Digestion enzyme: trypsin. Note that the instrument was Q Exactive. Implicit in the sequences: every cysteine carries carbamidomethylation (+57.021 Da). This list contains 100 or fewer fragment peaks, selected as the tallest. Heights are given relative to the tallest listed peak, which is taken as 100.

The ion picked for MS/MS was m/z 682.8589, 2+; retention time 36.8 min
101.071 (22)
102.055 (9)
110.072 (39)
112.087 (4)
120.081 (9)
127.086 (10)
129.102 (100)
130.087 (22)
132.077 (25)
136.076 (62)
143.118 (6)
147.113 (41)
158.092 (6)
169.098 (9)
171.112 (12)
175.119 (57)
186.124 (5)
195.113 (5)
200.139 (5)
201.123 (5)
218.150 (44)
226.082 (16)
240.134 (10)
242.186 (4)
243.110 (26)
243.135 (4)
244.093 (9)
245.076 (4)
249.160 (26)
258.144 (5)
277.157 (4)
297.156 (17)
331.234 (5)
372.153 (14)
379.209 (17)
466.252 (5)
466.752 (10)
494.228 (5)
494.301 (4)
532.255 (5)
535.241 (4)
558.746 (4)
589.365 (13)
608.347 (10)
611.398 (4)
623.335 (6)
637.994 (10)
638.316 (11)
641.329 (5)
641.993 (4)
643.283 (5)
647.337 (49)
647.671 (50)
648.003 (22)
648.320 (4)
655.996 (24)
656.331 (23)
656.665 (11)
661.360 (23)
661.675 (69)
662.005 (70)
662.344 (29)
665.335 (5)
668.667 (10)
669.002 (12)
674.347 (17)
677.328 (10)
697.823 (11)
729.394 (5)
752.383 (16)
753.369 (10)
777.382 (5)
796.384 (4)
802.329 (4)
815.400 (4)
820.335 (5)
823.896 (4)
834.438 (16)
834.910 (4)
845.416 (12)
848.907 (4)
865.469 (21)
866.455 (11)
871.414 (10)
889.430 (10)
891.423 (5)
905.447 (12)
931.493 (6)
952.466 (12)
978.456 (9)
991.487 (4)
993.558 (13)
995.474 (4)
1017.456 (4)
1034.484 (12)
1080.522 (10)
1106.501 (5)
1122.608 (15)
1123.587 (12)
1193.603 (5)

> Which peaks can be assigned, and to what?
{"y1+": 147.11, "y2+": 218.15, "y3+": 331.23, "y4+": 494.30, "y5+": 623.34, "y6+": 752.38, "y7+": 865.47, "y8+": 993.56, "y9+": 1122.61, "b2+": 243.11, "b3+": 372.15, "b7+": 871.41, "b8+": 1034.48, "y1-H2O+": 129.10, "y1-NH3+": 130.09, "y2-H2O+": 200.14, "y2-NH3+": 201.12, "b2-NH3+": 226.08, "b8-NH3+": 1017.46, "prec-NH3++": 674.35, "int LEEY": 535.24, "immonium Q": 101.07, "immonium E": 102.06, "immonium Y": 136.08}

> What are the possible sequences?
NQEKLEEYIAK
Match probability: 99%

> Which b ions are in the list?
b2, b3, b7 and b8.

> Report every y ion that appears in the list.
y1, y2, y3, y4, y5, y6, y7, y8 and y9.